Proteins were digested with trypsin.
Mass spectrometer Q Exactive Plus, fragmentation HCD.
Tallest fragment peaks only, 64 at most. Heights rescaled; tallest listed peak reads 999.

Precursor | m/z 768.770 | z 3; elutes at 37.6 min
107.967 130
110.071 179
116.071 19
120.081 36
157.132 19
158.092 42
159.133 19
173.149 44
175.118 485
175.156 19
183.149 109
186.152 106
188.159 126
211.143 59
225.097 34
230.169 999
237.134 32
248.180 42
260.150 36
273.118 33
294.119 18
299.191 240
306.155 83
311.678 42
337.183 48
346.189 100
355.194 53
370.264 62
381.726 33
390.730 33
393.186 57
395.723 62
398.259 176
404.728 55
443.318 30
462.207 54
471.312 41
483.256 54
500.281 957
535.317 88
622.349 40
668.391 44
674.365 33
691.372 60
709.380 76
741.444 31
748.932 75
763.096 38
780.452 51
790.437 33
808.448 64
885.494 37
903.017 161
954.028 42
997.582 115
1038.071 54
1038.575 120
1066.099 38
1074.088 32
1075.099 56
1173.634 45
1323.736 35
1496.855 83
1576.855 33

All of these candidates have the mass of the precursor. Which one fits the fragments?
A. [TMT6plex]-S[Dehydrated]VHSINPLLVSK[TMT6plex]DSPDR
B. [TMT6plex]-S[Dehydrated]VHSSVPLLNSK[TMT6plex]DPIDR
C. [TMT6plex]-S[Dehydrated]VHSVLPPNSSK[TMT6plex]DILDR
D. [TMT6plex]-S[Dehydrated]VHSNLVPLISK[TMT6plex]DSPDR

Chosen: B ([TMT6plex]-S[Dehydrated]VHSSVPLLNSK[TMT6plex]DPIDR). Matched b and y fragment ions: 8 for A, 17 for B, 8 for C and 8 for D.

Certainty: fairly confident, 90%
Labelled peaks:
Imm-H: 110.07
y1-NH3: 158.09
y1: 175.12
PL-CO internal: 183.15
PL internal: 211.14
HS internal: 225.10
intact tag: 230.17
VH internal: 237.13
y2-NH3: 273.12
b1: 299.19
b4++: 311.68
b5-H2O++: 346.19
b5++: 355.19
a2: 370.26
b6-H2O++: 395.72
b2: 398.26
b6++: 404.73
y4-NH3: 483.26
y4: 500.28
b3: 535.32
b4: 622.35
NSK[TMT6plex]D internal: 674.37
b5-H2O: 691.37
b5: 709.38
y11++: 748.93
prec-NH3+++: 763.10
a6: 780.45
b6-H2O: 790.44
b6: 808.45
y14++: 885.49
b13++: 903.02
y15++: 954.03
y8: 1173.63
y11: 1496.86